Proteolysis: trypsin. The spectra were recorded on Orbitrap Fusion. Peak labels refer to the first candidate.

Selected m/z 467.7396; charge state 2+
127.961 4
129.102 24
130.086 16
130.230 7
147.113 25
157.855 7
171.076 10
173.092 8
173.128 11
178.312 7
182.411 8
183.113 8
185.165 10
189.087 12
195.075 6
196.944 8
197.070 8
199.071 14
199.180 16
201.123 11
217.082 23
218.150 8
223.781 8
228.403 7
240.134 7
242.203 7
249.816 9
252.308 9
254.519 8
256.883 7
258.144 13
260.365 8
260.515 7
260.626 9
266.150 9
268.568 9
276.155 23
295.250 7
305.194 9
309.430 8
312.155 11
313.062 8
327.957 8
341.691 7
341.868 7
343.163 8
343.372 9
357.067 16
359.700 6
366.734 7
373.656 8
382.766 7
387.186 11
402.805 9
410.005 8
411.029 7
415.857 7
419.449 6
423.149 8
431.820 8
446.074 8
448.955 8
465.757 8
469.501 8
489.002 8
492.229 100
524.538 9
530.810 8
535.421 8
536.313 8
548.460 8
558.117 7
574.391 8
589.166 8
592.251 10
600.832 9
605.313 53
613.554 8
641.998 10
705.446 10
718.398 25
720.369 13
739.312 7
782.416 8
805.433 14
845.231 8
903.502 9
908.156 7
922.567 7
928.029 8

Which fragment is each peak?
147.113 y1
276.155 y2
492.229 y4
605.313 y5
718.398 y6
359.700 y6^2
805.433 y7
217.082 b2
129.102 y1-H2O
130.086 y1-NH3
258.144 y2-H2O
387.186 y3-H2O
199.071 b2-H2O
312.155 b3-H2O
189.087 a2

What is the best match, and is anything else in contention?
- ESLLSEEK, probability 99%

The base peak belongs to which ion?
The peak at m/z 492.229 comes from y4, that is, the last 4 residues (SEEK), charge 1+.